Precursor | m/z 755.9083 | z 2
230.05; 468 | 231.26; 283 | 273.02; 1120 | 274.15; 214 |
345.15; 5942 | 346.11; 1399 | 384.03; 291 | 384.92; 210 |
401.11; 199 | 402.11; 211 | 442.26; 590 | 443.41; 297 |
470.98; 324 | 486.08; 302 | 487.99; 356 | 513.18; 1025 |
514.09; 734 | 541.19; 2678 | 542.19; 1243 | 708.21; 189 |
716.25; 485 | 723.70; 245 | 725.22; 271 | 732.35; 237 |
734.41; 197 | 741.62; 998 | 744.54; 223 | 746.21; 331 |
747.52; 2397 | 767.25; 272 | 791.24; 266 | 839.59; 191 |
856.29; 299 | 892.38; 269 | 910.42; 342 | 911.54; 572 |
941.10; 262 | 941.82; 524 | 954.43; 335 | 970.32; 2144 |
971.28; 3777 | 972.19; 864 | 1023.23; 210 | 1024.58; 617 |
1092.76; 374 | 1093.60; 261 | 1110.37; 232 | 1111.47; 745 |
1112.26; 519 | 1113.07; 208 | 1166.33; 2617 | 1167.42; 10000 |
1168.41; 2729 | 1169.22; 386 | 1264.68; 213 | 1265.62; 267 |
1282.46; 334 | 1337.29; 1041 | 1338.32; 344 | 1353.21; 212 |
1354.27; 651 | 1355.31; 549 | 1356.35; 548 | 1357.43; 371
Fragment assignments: b1 = 345.15 | y3-NH3 = 384.03 | y3 = 401.11 | b2 = 442.26 | y4 = 487.99 | a3 = 513.18 | b3 = 541.19 | b3 iso1 = 542.19 | y8-NH3 = 856.29 | b7-H2O = 892.38 | b7 = 910.42 | y9 = 970.32 | b9 = 1110.37 | y11 = 1166.33
What it could be:
* (+229.16)-DPVPQSGLSPER: high, 95%
Mods: a TMT 6/10/11-plex tag on the N-terminus
Elemental formula: C62[13C]4H108N17[15N]O22
Error: +2.0 ppm
Intensity explained: 32%
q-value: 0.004
From protein: Probable proton-coupled zinc antiporter SLC30A3 (Slc30a3, P97441)
Location: 58-69
Observed mass: 1509.802 Da

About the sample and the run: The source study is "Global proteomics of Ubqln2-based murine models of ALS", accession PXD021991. The study's record names Homo sapiens and Mus musculus. Conditions of this sample: material: hippocampus; tmt channels: Ubqln2 knockout and wild type littermates mixed; method: TMT10-plex SPS-MS3, Orbitrap Fusion; fraction: 7. Protease for the digest: trypsin. Fragmented using CID. The fragment scans are low resolution (about ±0.5 m/z).